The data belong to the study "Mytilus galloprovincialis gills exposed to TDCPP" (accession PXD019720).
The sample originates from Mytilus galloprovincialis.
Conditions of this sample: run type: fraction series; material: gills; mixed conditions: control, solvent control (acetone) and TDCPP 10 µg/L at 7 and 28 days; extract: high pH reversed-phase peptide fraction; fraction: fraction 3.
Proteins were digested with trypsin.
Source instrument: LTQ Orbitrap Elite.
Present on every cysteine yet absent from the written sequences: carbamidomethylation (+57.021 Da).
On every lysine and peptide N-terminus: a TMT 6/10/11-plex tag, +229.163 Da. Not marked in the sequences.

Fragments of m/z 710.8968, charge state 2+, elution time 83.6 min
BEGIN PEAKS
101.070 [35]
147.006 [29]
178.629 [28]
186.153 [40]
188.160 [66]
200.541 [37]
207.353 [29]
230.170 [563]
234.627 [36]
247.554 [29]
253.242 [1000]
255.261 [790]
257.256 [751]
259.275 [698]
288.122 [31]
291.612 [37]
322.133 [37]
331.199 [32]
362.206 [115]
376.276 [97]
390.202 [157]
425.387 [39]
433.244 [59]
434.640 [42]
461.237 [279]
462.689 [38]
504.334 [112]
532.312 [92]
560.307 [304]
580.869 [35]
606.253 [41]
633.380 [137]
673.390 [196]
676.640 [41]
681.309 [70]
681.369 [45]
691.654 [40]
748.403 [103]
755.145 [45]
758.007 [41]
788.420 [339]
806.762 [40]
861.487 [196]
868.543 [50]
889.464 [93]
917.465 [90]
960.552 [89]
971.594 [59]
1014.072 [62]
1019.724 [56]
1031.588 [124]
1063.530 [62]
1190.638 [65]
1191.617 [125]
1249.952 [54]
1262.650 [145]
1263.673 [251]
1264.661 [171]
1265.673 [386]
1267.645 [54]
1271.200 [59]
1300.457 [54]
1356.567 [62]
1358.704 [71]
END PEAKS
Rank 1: CAVLDEQK
Confidence in the match: near certain
Next best: none close
Mods: only the fixed ones | Molecular formula: C55[13C]8H107N13[15N]2O19S | Error: -0.5 ppm | Source protein: Rootletin (MGAL_10B030738, A0A8B6DTX0) | Position in protein: 1286-1293 | Species: Mytilus galloprovincialis | Precursor neutral mass: 1419.779 Da
Ion assignments: immonium Q at 101.07, tag ion at 230.17, a1 at 362.21, y1 at 376.28, b1 at 390.20, a2 at 433.24, b2 at 461.24, y2 at 504.33, a3 at 532.31, b3 at 560.31, y3 at 633.38, b4 at 673.39, y4 at 748.40, b5 at 788.42, y5 at 861.49, a6 at 889.46, b6 at 917.47, y6 at 960.55, y7 at 1031.59